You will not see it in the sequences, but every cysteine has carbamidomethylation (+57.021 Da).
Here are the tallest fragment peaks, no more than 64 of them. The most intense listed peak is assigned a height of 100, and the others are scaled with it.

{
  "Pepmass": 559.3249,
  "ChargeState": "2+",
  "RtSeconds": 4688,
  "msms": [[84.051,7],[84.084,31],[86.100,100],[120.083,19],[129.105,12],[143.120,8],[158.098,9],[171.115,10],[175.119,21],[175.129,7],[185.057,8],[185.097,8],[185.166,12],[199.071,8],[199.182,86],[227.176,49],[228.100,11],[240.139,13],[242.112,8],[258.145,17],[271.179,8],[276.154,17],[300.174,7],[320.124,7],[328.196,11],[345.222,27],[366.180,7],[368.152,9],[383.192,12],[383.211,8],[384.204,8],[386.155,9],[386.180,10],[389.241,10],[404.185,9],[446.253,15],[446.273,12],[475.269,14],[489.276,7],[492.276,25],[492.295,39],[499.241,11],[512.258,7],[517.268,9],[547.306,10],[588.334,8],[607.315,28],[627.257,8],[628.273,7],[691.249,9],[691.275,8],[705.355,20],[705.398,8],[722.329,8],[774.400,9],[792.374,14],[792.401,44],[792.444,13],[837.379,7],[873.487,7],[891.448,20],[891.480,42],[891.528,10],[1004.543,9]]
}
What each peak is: a2 = 199.18, b2 = 227.18, y2-H2O = 258.15, y2 = 276.15, y3 = 389.24, y4 = 446.25, y5 = 547.31, y8-H2O = 774.40, y8 = 792.40, y9 = 891.48, y10 = 1004.54
Putative IDs:
1. ILVSGTTGLEK (secure)
Modified residues: none
Formula: C49H88N12O17
Calculated mass: 1116.6390 Da
Explained intensity: 30%
Backbone bonds with an ion: 7 of 10
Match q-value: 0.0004
Protein match: 4-hydroxy-tetrahydrodipicolinate reductase (dapB, P94844)
Observed mass: 1116.635 Da
Residues whose order the peaks leave open: S4-T6, E10-K11

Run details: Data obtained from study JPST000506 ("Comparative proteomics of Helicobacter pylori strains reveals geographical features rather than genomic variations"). Cleavage enzyme: trypsin.